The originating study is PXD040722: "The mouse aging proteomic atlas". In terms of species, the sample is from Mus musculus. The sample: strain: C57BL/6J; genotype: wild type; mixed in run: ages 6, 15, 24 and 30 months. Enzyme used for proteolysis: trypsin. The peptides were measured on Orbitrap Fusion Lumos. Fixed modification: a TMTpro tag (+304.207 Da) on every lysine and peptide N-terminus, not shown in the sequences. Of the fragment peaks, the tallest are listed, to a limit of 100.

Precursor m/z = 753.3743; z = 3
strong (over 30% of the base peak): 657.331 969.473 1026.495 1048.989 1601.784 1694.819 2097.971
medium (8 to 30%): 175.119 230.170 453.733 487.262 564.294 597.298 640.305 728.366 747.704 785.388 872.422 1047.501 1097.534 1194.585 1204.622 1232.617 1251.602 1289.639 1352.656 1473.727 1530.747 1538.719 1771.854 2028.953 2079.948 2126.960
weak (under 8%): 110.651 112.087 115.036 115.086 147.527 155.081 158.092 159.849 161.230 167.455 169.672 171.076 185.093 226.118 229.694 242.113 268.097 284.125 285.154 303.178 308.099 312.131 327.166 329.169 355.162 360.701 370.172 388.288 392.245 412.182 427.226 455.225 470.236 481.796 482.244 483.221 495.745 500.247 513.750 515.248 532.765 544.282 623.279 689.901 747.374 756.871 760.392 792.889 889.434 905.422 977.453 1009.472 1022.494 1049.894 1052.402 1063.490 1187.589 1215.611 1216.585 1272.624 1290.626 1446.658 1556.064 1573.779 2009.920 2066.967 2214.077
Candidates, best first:
1. SGDRGETGPAGPSGAP[Oxidation]GP[Oxidation]AGAR, probability 0.75
Observed mass: 2257.101 Da
Explained peaks: {"y1": 175.119, "y3": 303.178, "y5": 487.262, "y6": 544.282, "y7": 657.331, "y7++": 329.169, "y8": 728.366, "y9": 785.388, "y10": 872.422, "y11": 969.473, "y12": 1026.495, "y12++": 513.750, "y13": 1097.534, "y14": 1194.585, "y15": 1251.602, "y16": 1352.656, "y18": 1538.719, "y19": 1694.819, "y20++": 905.422, "b1": 392.245, "b3": 564.294, "b4++": 360.701, "b6++": 453.733, "b8++": 532.765, "b10": 1232.617, "b11": 1289.639, "b13": 1473.727, "b14": 1530.747, "b15": 1601.784, "b17": 1771.854, "y1-NH3": 158.092, "y5-NH3": 470.236, "y7-NH3": 640.305, "y12-NH3": 1009.472, "b5-NH3": 760.392, "b6-NH3": 889.434, "b7-NH3++": 495.745, "b8-NH3": 1047.501, "b11-NH3": 1272.624, "b14-H2O++": 756.871, "b21-NH3": 2066.967, "a10": 1204.622, "a15": 1573.779, "precursor-H2O+++": 747.374, "precursor-NH3+++": 747.704, "int. GP": 155.081, "int. P[Oxidation]G": 171.076, "int. PS": 185.093, "int. GPA": 226.118, "int. GPS": 242.113, "int. P[Oxidation]GP[Oxidation]": 284.125, "int. TGPA": 327.166, "int. AP[Oxidation]GP[Oxidation]": 355.162, "int. P[Oxidation]GP[Oxidation]AG": 412.182, "int. PSGAP[Oxidation]G": 483.221, "R-NH3 immonium": 112.087}